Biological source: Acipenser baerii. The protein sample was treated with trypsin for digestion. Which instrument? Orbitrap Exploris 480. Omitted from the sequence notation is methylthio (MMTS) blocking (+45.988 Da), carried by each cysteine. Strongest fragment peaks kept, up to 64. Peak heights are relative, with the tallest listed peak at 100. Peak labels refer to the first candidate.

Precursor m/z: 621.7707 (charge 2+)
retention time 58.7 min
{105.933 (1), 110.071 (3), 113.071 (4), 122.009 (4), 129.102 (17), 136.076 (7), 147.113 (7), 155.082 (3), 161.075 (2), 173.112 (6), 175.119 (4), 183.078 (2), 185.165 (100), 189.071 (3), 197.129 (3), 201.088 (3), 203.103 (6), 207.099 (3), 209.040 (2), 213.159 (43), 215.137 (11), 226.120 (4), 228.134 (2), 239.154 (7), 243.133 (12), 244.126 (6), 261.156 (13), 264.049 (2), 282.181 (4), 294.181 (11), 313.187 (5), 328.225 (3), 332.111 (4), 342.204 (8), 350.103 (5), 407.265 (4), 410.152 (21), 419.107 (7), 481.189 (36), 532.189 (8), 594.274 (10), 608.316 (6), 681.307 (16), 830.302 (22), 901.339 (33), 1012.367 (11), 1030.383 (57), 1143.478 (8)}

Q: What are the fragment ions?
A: 147.113 y1, 261.156 y2, 410.152 y3, 481.189 y4, 594.274 y5, 681.307 y6, 830.302 y7, 901.339 y8, 1030.383 y9, 213.159 b2, 342.204 b3, 129.102 y1-H2O, 244.126 y2-NH3, 1012.367 y9-H2O, 185.165 a2, 183.078 internal-EA-H2O, 201.088 internal-EA, 215.137 internal-LE-CO, 243.133 internal-LE, 264.049 internal-CN

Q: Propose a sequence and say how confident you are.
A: VLEACSIACNK
P(correct): 99%

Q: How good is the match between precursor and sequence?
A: Compared with the calculated m/z (621.7711), the error amounts to -0.7 ppm.

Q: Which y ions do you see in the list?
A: y1, y2, y3, y4, y5, y6, y7, y8 and y9.